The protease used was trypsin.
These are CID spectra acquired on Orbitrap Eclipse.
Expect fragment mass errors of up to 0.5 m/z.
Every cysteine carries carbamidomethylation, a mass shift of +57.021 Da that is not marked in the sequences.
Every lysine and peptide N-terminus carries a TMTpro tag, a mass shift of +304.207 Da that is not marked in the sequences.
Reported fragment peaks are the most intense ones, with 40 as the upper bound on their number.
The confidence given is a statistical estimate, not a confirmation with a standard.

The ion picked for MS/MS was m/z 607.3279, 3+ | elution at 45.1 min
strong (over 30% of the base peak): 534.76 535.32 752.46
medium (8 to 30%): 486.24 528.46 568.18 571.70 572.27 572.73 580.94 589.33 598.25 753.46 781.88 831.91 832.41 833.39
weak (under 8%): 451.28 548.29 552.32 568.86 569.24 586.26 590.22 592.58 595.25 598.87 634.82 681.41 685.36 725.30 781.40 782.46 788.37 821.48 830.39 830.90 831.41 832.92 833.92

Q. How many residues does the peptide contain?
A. The peptide is 10 residues long.

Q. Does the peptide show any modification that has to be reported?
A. None to report.

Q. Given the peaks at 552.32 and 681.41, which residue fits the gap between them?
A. The separation is 129.09, consistent with glutamate (E) at residue mass 129.04.

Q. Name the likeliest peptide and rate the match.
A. SREEFDAETK
Estimated confidence: almost certain, 99%

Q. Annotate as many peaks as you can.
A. 451.28 is y1 | 552.32 is y2 | 681.41 is y3 | 752.46 is y4 | 572.27 is y7^2+ | 548.29 is b2 | 534.76 is b6^2+ | 634.82 is b8^2+ | 685.36 is b9^2+ | 753.46 is y4 M+1

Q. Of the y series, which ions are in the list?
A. y1, y2, y3, y4 and y7.

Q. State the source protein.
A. Trigger factor (tig, A0A291Q7S0), residues 336 to 345.